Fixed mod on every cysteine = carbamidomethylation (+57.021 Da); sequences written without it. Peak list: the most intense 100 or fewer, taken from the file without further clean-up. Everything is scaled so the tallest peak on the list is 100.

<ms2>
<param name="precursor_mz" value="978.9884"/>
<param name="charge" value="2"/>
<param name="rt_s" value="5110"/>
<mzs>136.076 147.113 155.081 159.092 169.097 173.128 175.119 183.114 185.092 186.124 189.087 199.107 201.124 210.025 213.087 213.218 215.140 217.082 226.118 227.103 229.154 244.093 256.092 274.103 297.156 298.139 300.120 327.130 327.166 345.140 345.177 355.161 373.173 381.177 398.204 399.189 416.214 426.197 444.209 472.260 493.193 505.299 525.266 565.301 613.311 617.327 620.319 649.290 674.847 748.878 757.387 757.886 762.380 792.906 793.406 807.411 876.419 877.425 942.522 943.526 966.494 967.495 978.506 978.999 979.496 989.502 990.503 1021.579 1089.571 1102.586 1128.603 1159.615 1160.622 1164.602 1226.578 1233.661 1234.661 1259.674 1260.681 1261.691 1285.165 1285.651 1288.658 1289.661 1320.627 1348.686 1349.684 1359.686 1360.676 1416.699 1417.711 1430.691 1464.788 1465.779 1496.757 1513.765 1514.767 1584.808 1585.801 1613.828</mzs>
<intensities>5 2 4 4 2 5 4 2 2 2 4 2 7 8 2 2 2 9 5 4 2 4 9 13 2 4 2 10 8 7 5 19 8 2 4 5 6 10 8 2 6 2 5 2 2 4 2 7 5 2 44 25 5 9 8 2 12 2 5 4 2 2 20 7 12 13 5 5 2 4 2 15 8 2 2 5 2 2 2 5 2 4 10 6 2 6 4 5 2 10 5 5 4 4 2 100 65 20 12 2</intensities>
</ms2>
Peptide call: GDTVAPGAEGLLNLRPDDF
ID confidence: secure
Alternatives: none in contention
PTMs: none
Molecular formula: C85H133N23O30
Measured neutral mass: 1955.962 Da
Order taken from the database: G1-T3, P16-F19
Fragment ions: [(493.193, "y4"), (649.290, "y5"), (762.380, "y6"), (876.419, "y7"), (989.502, "y8"), (1102.586, "y9"), (1159.615, "y10"), (1288.658, "y11"), (1359.686, "y12"), (1416.699, "y13"), (1513.765, "y14"), (757.387, "y14^2+"), (1584.808, "y15"), (792.906, "y15^2+"), (274.103, "b3"), (373.173, "b4"), (444.209, "b5"), (1464.788, "b15"), (1496.757, "y14-17"), (748.878, "y14-17^2+"), (256.092, "b3-18"), (355.161, "b4-18"), (426.197, "b5-18"), (345.177, "a4"), (416.214, "a5"), (155.081, "PG internal"), (169.097, "AP internal"), (173.128, "TV-28 internal"), (183.114, "TV-18 internal"), (185.092, "PD-28 internal"), (189.087, "DT-28 internal"), (201.124, "TV internal"), (213.087, "PD internal"), (217.082, "DT internal"), (226.118, "APG internal"), (297.156, "APGA internal"), (525.266, "PGAEGL internal"), (757.886, "y14^2+ M+1"), (793.406, "y15^2+ M+1"), (877.425, "y7 M+1"), (990.503, "y8 M+1"), (1160.622, "y10 M+1"), (1289.661, "y11 M+1"), (1417.711, "y13 M+1"), (1465.779, "b15 M+1"), (1514.767, "y14 M+1"), (1585.801, "y15 M+1")]

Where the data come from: In terms of species, the sample is from Homo sapiens. Sample details: material: lung tissue; clinical group: lung adenocarcinoma tumor; method: nanoLC-MS/MS, Q Exactive Plus, data-dependent, label-free. These are HCD spectra.